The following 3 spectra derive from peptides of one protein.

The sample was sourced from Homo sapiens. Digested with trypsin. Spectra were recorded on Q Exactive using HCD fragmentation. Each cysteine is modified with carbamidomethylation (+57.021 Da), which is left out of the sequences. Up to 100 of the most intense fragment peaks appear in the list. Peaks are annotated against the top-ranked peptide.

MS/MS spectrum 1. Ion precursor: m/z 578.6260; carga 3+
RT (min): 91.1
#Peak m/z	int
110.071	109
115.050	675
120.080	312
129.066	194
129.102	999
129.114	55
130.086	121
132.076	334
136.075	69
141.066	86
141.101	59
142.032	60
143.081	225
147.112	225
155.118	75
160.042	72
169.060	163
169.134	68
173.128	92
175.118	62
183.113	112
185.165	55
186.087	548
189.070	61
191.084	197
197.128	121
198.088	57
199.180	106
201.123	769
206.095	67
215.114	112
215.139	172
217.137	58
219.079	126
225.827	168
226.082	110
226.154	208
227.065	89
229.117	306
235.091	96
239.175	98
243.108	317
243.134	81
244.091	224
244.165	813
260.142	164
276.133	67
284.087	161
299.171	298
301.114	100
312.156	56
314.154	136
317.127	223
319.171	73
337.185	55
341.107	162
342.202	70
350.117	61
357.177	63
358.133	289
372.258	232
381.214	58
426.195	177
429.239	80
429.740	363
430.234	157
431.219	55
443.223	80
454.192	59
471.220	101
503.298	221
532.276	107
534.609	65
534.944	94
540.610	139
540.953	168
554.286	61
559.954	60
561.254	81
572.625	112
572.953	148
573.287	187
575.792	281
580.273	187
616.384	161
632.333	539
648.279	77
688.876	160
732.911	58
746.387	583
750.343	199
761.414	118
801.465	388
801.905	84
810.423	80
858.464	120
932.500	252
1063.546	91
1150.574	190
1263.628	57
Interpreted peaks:
y1	147.112
y2	244.165
y3	372.258
y4	503.298
y5	616.384
y7	801.465
y8	932.500
y9	1063.546
y9(2+)	532.276
y10	1150.574
y10(2+)	575.792
y11(2+)	632.333
y12(2+)	688.876
y13(2+)	746.387
y14(2+)	810.423
y14(3+)	540.610
b2	115.050
b3	243.108
b4	358.133
b5	471.220
y1-H2O	129.102
y1-NH3	130.086
y2-H2O	226.154
y14-NH3(2+)	801.905
b3-NH3	226.082
b4-NH3	341.107
b5-NH3	454.192
a3	215.114
a5	443.223
prec-H2O(3+)	572.625
prec-NH3(3+)	572.953
GQL internal	299.171
GQD internal	301.114
MGQ internal	317.127
DIL internal	342.202
SMM internal	350.117
QDI internal	357.177
prec-NH3(3+) iso1	573.287
Best candidate: GGQDILSMMGQLMKPK, secure, 99%

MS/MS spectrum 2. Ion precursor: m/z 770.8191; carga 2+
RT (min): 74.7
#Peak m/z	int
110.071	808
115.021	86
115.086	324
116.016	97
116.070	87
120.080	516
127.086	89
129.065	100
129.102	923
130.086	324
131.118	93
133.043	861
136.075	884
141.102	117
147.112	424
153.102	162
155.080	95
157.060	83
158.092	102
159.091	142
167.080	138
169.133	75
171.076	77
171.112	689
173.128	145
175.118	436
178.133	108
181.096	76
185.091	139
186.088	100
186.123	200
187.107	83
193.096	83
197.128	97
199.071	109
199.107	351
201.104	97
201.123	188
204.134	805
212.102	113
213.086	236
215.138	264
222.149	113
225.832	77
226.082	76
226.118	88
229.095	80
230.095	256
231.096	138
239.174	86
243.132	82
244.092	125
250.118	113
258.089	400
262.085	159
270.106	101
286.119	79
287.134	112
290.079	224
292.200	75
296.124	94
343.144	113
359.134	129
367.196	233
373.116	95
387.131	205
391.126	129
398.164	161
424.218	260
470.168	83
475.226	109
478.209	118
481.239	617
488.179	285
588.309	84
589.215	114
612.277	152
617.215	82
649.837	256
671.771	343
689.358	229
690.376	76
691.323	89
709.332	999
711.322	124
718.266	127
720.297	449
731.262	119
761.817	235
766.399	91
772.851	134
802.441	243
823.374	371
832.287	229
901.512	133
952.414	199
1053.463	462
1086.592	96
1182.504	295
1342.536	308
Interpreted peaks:
y1	147.112
y2	204.134
y3	367.196
y4	424.218
y5	481.239
y6	612.277
y7	709.332
y8	823.374
y9	952.414
y10	1053.463
y11	1182.504
y12	1342.536
y12(2+)	671.771
y13(2+)	720.297
b2	199.107
b3	359.134
b4	488.179
b6	718.266
y1-H2O	129.102
y1-NH3	130.086
y2-H2O	186.123
y2-NH3	187.107
b2-H2O	181.096
b4-H2O	470.168
a2	171.112
prec-H2O(2+)	761.817
NP internal	212.102
ET-H2O internal	213.086
EN-H2O internal	226.082
PC-CO internal	230.095
ET internal	231.096
EN internal	244.092
PC internal	258.089
CE-CO internal	262.085
PMG internal	286.119
CE internal	290.079
NPM internal	343.144
CET-H2O internal	373.116
PCE internal	387.131
CET internal	391.126
PCETEN internal	731.262
C(cam) immonium	133.043
Y immonium	136.075
Best candidate: TPCETENPMGGYGK, secure, 99%

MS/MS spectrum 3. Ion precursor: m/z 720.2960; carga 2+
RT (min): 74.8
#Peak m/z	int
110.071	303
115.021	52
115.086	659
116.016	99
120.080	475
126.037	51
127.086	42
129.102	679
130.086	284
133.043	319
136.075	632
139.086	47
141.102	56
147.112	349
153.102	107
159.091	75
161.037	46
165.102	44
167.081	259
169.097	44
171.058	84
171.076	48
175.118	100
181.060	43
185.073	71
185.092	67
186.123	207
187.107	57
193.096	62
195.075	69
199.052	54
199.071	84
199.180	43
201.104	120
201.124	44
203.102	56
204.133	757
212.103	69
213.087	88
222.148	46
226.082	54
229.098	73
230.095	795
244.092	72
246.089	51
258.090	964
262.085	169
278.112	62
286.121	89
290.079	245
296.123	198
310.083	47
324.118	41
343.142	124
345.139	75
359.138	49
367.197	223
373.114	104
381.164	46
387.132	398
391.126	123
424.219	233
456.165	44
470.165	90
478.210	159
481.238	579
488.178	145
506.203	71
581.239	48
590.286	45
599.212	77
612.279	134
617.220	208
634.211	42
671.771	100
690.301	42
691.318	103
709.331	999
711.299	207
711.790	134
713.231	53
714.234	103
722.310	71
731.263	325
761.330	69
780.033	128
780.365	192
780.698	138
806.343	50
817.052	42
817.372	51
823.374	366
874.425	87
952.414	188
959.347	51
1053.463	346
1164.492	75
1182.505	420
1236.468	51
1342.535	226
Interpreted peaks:
y1	147.112
y2	204.133
y3	367.197
y4	424.219
y5	481.238
y6	612.279
y7	709.331
y8	823.374
y9	952.414
y10	1053.463
y11	1182.505
y12	1342.535
y12(2+)	671.771
b2	258.090
b3	387.132
b4	488.178
b5	617.220
b6	731.263
b11	1236.468
y1-H2O	129.102
y1-NH3	130.086
y2-H2O	186.123
y2-NH3	187.107
y8-NH3	806.343
y11-H2O	1164.492
b4-H2O	470.165
b5-H2O	599.212
b6-NH3	714.234
a2	230.095
a3	359.138
prec-H2O(2+)	711.299
prec-NH3(2+)	711.790
PM-CO internal	201.104
NP internal	212.103
EN-H2O internal	226.082
PM internal	229.098
EN internal	244.092
MGG internal	246.089
CE-CO internal	262.085
GGY internal	278.112
PMG internal	286.121
CE internal	290.079
NPM internal	343.142
TEN internal	345.139
CET-H2O internal	373.114
CET internal	391.126
PMGGY internal	506.203
C(cam) immonium	133.043
Y immonium	136.075
Best candidate: PCETENPMGGYGK, secure, 99%

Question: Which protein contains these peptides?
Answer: RuvB-like 1 (RUVBL1, Q9Y265).

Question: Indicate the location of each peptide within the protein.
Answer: TPCETENPMGGYGK (139-152), PCETENPMGGYGK (140-152), GGQDILSMMGQLMKPK (252-267).

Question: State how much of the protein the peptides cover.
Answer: Sequence coverage is 7% (30 of 456 residues).